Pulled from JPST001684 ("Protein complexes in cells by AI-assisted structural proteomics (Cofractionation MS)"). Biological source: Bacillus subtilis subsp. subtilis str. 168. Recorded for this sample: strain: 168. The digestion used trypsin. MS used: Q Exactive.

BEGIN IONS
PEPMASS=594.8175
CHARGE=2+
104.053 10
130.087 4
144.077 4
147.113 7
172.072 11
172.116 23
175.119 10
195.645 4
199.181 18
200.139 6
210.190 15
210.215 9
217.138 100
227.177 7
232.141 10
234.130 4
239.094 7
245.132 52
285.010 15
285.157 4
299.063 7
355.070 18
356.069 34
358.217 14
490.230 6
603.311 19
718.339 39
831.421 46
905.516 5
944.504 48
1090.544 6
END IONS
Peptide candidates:
- MLLIDLEEGR | 99%
PTMs: none
Chemical formula: C51H89N13O17S
Theoretical neutral mass: 1187.6220 Da
Precursor mass error: -1.3 ppm
Share of listed intensity explained: 67%
Bonds covered: 7 of 9
Taxon: Bacillus subtilis
Measured neutral mass: 1187.620 Da
Order not fixed by the main ion series: M1-L2
Peak identities:
  175.119 y1
  232.141 y2
  490.230 y4
  603.311 y5
  718.339 y6
  831.421 y7
  944.504 y8
  245.132 b2
  358.217 b3
  217.138 a2
  199.181 internal-LL-28
  227.177 internal-LL
  104.053 immonium M